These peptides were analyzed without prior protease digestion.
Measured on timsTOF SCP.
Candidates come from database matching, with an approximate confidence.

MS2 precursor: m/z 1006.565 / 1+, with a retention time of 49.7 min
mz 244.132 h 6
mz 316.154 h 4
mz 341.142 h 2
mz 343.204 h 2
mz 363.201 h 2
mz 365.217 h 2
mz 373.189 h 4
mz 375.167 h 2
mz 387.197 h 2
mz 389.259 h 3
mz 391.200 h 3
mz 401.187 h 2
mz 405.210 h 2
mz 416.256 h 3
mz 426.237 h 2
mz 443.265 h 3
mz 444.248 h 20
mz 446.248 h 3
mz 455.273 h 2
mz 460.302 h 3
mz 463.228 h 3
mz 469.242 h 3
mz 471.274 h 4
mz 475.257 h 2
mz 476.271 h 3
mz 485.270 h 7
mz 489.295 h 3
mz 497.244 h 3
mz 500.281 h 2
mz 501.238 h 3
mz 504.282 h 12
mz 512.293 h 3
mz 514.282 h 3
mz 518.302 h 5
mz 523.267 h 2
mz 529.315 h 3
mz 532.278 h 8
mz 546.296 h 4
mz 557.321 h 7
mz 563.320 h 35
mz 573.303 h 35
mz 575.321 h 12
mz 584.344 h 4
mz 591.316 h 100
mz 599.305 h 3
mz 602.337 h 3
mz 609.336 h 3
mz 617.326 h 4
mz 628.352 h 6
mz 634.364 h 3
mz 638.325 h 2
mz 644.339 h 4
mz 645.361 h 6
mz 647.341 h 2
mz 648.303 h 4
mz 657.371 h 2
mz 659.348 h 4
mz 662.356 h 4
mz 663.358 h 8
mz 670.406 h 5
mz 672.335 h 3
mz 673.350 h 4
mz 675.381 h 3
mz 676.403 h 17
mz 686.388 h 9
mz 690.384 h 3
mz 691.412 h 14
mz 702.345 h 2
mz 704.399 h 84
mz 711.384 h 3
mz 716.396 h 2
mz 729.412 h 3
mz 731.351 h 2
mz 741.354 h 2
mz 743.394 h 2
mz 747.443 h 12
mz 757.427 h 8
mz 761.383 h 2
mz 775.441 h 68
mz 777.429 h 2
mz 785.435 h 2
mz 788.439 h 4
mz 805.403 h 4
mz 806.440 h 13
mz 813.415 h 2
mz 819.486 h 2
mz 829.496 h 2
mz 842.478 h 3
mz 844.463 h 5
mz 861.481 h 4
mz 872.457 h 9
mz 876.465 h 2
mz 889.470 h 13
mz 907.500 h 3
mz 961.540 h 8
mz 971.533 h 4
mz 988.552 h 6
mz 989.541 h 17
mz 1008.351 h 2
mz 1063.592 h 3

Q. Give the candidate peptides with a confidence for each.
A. SLDKFLANV (very high)

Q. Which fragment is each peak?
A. 416.256 = y4; 563.320 = y5 +F; 691.412 = y6 +K; 806.440 = y7 +D; 316.154 = b3 +SLD; 444.248 = b4 +K; 591.316 = b5 +F; 704.399 = b6 +L; 775.441 = b7 +A; 889.470 = b8 +N; 546.296 = y5-NH3; 788.439 = y7-H2O; 426.237 = b4-H2O; 573.303 = b5-H2O; 686.388 = b6-H2O; 757.427 = b7-H2O; 872.457 = b8-NH3; 676.403 = a6; 747.443 = a7; 861.481 = a8; 988.552 = parent-H2O; 989.541 = parent-NH3; 244.132 = int. DK; 389.259 = int. KFL; 391.200 = int. DKF; 446.248 = int. FLAN; 504.282 = int. LDKF

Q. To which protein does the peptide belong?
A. Hemoglobin subunit alpha (HBA, P01966, Bos taurus), residues 125 to 133.

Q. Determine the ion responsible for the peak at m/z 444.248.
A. The ion observed at m/z 444.248 is b4. It represents the first 4 residues (SLDK), charge 1+.